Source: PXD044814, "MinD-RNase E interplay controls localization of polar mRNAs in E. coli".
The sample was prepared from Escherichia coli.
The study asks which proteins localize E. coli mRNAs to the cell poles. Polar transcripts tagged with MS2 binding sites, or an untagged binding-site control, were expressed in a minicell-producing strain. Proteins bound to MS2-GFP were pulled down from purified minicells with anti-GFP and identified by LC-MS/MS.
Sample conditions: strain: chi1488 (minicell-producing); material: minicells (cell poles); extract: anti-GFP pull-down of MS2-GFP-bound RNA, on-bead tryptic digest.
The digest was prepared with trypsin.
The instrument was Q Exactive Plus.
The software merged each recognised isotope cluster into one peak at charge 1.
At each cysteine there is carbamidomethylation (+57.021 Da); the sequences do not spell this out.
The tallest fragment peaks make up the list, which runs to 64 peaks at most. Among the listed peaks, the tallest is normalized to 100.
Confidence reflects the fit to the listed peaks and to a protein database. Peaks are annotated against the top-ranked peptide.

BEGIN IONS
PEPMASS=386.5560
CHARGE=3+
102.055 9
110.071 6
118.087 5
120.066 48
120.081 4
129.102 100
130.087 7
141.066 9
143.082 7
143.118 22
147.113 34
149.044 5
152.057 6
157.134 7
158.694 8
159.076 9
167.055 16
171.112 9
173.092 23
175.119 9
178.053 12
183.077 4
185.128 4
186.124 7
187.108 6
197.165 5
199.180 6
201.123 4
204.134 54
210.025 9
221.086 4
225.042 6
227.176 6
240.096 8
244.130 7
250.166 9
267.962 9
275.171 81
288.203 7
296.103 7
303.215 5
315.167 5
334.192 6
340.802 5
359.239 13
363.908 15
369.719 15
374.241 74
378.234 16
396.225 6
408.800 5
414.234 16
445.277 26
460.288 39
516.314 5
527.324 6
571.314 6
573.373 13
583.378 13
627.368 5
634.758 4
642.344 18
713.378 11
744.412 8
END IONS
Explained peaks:
m/z 147.113: y1 +K
m/z 204.134: y2 +G
m/z 275.171: y3 +A
m/z 374.241: y4 +V
m/z 445.277: y5 +A
m/z 516.314: y6 +A
m/z 315.167: b3 +ADK
m/z 414.234: b4 +V
m/z 527.324: b5 +L
m/z 642.344: b6 +D
m/z 713.378: b7 +A
m/z 129.102: y1-H2O
m/z 130.087: y1-NH3
m/z 186.124: y2-H2O
m/z 187.108: y2-NH3
m/z 396.225: b4-H2O
m/z 159.076: a2
Potential peptides: {"ADKVLDAAVAGK": 0.99}
Chemical formula: C50H88N14O17
Error: +0.8 ppm
Cleavages seen: 9 of 11
Protein: Elongation factor Ts (tsf, P0A6P3)
Location: 93-104
Organism: Escherichia coli
Measured neutral mass: 1156.646 Da
Specificity: one end was not made by the enzyme
Stretches of unproven order: A1-K3